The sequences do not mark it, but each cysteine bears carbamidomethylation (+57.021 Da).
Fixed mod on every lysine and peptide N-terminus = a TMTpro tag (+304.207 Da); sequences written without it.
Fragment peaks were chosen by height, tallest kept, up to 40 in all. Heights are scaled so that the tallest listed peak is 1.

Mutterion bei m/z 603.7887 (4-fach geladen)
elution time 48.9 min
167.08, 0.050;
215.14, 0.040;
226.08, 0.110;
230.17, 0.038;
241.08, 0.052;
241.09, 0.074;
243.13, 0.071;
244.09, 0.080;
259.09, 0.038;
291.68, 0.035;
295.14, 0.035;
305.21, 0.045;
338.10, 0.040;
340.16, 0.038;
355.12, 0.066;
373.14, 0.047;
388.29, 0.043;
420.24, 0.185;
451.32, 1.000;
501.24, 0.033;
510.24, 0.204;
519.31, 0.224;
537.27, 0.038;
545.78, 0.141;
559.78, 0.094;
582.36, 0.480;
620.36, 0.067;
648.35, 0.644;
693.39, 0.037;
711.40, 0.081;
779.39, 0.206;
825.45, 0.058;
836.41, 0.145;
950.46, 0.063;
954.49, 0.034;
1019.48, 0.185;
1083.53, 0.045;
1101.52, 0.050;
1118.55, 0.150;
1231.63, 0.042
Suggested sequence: DVEMGNS(+79.97)VIEENEMK
Certainty: 99%
PTMs: phosphorylation on S7
Matched intensity: 83%
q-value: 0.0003
Observed mass: 2411.126 Da
Assignments:
mz,ion
451.32,y1
582.36,y2
291.68,y2++
711.40,y3
825.45,y4
954.49,y5
1083.53,y6
420.24,b1
519.31,b2
648.35,b3
779.39,b4
836.41,b5
950.46,b6
693.39,y3-H2O
1019.48,b7-H3PO4
1118.55,b8-H3PO4
1231.63,b9-H3PO4
620.36,a3
215.14,internal IE-CO
226.08,internal EN-H2O
241.08,internal EE-H2O
243.13,internal IE
244.09,internal EN
259.09,internal EE
355.12,internal EEN-H2O
373.14,internal EEN
305.21,intact tag

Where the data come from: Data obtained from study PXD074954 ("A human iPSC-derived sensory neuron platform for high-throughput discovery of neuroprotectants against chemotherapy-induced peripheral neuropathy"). Taxonomy: Homo sapiens. Sample conditions: run type: fraction series; extract: Fe-NTA phosphopeptide enrichment; fraction: 7. The peptides come from proteins digested with trypsin. Instrument and fragmentation method: Orbitrap Ascend, HCD.